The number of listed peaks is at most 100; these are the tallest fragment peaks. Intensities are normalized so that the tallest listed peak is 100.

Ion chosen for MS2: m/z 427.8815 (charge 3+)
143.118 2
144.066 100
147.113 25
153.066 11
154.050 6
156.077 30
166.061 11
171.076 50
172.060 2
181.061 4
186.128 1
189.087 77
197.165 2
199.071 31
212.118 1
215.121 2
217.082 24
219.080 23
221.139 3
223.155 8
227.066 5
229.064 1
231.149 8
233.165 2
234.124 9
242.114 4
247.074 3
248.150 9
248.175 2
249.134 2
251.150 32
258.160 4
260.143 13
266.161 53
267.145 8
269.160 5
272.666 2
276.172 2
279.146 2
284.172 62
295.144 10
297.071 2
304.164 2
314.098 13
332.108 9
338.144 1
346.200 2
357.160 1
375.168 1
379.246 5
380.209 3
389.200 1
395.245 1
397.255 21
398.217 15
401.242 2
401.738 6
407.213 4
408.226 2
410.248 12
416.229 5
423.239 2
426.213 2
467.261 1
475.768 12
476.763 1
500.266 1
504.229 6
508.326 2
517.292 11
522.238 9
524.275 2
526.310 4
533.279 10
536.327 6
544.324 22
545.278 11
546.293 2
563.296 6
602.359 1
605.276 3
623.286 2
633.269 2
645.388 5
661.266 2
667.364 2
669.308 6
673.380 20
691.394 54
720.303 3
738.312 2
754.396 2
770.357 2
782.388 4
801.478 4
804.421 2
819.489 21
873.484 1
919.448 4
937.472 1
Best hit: DTDMKFFIHK
Confidence: confident, 99%
Alternative assignments: none
Modified residues: none | Chemical formula: C59H88N14O16S | Theoretical neutral mass: 1280.6223 Da | Precursor error: +0.3 ppm | Share of listed intensity explained: 60% | Measured neutral mass: 1280.623 Da
Ion assignments: y1 147.11, y2 284.17, y3 397.26, y4 544.32, y4++ 272.67, y5 691.39, y5++ 346.20, y6 819.49, y6++ 410.25, y7++ 475.77, y8++ 533.28, b2 217.08, b3 332.11, b6 738.31, y2-H2O 266.16, y2-NH3 267.15, y3-H2O 379.25, y4-H2O 526.31, y6-NH3++ 401.74, y8-H2O++ 524.28, b2-H2O 199.07, b3-H2O 314.10, b6-H2O 720.30, a2 189.09, internal DM-CO 219.08, internal IH-CO 223.16, internal DM 247.07, internal KF-CO 248.18, internal IH 251.15, internal MK 260.14, internal KF 276.17, internal FF 295.14, internal DMK 375.17, internal FIH 398.22, internal MKF 407.21, internal FFI 408.23, internal KFF 423.24, internal DMKF 522.24, internal KFFI 536.33

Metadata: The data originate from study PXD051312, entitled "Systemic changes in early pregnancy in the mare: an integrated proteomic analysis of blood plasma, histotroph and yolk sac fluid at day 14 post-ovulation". Sample species: Equus caballus. The study examines systemic proteome changes in early equine pregnancy by comparing blood plasma from pregnant and non-pregnant Thoroughbred mares at day 14 after ovulation. Plasma results were aligned with proteomes of uterine fluid (histotroph) and conceptus yolk sac fluid from 14-day pregnant mares. The peptides result from digestion with trypsin. Peptides were fragmented with HCD.